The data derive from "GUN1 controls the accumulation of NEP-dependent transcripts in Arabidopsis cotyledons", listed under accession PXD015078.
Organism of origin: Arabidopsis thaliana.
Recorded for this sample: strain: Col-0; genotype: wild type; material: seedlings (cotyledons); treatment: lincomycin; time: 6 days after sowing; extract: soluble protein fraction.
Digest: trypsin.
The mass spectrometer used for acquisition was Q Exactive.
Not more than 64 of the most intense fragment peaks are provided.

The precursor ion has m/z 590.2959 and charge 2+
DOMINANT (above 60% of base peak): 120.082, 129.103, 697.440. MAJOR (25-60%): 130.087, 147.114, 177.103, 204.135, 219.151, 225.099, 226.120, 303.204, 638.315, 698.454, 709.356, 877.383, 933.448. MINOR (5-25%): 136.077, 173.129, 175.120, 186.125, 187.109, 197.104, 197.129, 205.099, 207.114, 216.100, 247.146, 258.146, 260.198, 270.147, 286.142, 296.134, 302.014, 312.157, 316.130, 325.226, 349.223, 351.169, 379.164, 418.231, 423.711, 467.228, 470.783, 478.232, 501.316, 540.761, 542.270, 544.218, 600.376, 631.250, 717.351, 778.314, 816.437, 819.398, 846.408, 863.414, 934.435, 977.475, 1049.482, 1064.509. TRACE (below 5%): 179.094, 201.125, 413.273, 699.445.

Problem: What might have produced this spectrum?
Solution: VFSHAGYDVGK
Certainty: 99%

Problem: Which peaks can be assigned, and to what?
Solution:
m/z 120.08: immonium F
m/z 129.10: y1-H2O+
m/z 130.09: y1-NH3+
m/z 136.08: immonium Y
m/z 147.11: y1+
m/z 186.13: y2-H2O+
m/z 187.11: y2-NH3+
m/z 197.10: int. SH-CO
m/z 204.14: y2+
m/z 219.15: a2+
m/z 225.10: int. SH
m/z 247.15: b2+
m/z 296.13: int. SHA
m/z 303.20: y3+
m/z 418.23: y4+
m/z 423.71: y8++
m/z 467.23: y9++
m/z 540.76: y10++
m/z 542.27: b5+
m/z 638.32: y6+
m/z 709.36: y7+
m/z 846.41: y8+
m/z 877.38: b8+
m/z 933.45: y9+